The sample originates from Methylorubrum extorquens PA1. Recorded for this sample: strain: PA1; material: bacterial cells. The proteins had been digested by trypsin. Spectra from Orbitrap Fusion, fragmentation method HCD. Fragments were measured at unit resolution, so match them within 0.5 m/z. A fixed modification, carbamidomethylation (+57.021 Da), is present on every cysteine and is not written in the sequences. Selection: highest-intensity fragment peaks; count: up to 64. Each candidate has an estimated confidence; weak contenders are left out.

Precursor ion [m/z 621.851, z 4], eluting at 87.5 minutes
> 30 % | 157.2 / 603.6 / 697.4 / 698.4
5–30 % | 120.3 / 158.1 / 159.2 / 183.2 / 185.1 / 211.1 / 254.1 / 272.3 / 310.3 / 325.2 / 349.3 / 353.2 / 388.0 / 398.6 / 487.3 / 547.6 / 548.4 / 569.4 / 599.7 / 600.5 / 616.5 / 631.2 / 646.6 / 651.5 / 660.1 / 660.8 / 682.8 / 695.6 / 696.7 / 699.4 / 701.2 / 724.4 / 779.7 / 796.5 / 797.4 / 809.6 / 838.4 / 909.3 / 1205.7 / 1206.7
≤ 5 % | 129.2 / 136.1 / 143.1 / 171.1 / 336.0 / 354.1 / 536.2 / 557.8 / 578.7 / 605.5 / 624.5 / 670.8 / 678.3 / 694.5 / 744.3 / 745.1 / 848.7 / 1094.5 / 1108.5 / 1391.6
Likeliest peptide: AISVPTLVLHGEDDQIVPIVAAAR
Match probability: 99%
Lower-ranked matches: nothing close
Bonds covered: 7 of 23
Residues whose order the peaks leave open: A1-I2, V4-T6, L7-D14, Q15-I16, P18-I19, V20-R24
Matched peaks: 487.3 y5, 697.4 y7, 349.3 y7++, 796.5 y8, 185.1 b2, 272.3 b3, 569.4 b6, 724.4 b14++, 254.1 b3-H2O, 353.2 b4-H2O, 779.7 b15-H2O++, 157.2 a2 or y1-H2O, 354.1 b4-H2O isotope, 698.4 y7 isotope, 797.4 y8 isotope